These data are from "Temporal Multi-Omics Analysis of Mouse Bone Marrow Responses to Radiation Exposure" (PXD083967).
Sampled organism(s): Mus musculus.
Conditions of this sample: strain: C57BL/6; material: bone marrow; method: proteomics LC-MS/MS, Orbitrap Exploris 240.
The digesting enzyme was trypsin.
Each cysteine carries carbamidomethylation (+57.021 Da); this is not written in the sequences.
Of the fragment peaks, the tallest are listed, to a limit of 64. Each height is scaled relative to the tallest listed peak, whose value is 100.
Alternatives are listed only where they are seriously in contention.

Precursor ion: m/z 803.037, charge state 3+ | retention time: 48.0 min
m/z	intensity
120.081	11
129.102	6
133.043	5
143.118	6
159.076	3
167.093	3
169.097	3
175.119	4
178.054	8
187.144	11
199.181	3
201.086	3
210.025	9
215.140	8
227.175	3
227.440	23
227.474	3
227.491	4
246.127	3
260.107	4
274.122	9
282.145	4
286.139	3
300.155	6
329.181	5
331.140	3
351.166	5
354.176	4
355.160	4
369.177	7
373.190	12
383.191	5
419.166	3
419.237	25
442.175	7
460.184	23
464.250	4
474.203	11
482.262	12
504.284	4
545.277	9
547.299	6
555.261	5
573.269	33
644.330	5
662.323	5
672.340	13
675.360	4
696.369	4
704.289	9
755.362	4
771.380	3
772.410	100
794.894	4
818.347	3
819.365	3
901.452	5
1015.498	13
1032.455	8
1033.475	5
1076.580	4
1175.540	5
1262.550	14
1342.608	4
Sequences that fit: {"TLNPAADSFDISCNEPGAQPFR": 0.99}
Modified residues: only the fixed ones; Calculated mass: 2406.0910 Da; Intensity explained: 46%; Taxon: Mus musculus; Termini: one end was not made by the enzyme
Peak labels:
ion	m/z
y7	772.410
y3	419.237
y11	1262.550
y9	1015.498
int QPF	373.190
a2	187.144
immonium F	120.081
b2	215.140
b10	1032.455
y4	547.299
y8	901.452
y10	1175.540
immonium C(cam)	133.043
b3	329.181
int PAAD	355.160
int NPAA	354.176
y6	675.360
y1	175.119
y14++	819.365
int PA	169.097